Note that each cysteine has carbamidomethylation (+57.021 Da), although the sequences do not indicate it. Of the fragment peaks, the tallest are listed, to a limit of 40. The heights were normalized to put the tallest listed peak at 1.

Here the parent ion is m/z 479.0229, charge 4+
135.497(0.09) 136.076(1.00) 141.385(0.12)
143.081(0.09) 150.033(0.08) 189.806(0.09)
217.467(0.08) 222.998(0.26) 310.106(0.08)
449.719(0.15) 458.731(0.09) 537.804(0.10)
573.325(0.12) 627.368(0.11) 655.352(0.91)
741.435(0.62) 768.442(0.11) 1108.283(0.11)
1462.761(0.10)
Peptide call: (carb)-VLRNELAGYITSHLRK, 35%; or something unlisted, 65%
Precursor neutral mass: 1912.062 Da
Assignments: 136.076: imm Y, 655.352: b5, 741.435: y6, 573.325: y10++, 768.442: b6, 537.804: y9++, 143.081: b1

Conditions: The sample material stems from Nitrososphaera viennensis EN76. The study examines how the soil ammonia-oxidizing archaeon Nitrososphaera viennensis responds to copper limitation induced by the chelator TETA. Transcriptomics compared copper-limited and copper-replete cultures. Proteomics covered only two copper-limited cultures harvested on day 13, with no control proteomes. enzyme=trypsin. The data come from Q Exactive Plus. Fragment m/z values are singly charged equivalents where a charge could be assigned, and as recorded otherwise.